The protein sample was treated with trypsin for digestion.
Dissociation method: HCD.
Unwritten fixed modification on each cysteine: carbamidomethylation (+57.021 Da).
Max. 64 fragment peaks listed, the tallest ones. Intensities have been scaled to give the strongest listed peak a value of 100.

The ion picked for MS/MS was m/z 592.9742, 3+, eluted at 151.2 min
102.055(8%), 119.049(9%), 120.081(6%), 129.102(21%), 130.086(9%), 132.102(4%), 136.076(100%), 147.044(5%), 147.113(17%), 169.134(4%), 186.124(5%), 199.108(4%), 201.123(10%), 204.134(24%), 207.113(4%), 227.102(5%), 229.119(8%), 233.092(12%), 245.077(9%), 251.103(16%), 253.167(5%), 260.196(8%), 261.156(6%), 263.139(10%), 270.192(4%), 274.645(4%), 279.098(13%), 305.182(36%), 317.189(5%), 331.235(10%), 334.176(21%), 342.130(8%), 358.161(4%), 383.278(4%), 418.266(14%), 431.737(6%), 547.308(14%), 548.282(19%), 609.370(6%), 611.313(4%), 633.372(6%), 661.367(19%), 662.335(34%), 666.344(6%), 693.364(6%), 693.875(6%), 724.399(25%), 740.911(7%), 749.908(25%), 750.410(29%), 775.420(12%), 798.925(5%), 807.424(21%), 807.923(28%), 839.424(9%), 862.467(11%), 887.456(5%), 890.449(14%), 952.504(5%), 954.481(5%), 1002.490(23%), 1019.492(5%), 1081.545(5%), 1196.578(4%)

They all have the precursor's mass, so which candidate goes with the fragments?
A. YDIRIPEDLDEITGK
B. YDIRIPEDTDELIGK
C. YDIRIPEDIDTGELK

The answer is A. Matched b and y ions per candidate: 18 for A, 14 for B and 16 for C.

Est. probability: 99%
Fragment matches: E immonium = 102.055, y1-H2O = 129.102, y1-NH3 = 130.086, Y immonium = 136.076, y1 = 147.113, y2-H2O = 186.124, int. PE-CO = 199.108, y4-NH3²⁺ = 201.123, y2 = 204.134, int. PE = 227.102, int. DI = 229.119, int. ED = 245.077, a2 = 251.103, int. IR = 270.192, b4²⁺ = 274.645, b2 = 279.098, y3 = 305.182, int. PED = 342.130, int. EDL = 358.161, int. IRI = 383.278, y4 = 418.266, y5 = 547.308, b4 = 548.282, a5 = 633.372, b5 = 661.367, y6 = 662.335, y12²⁺ = 693.364, y13²⁺ = 749.908, y13²⁺ isotope = 750.410, y7 = 775.420, y14²⁺ = 807.424, y14²⁺ isotope = 807.923, b7 = 887.456, y8 = 890.449, b8 = 1002.490, y9 = 1019.492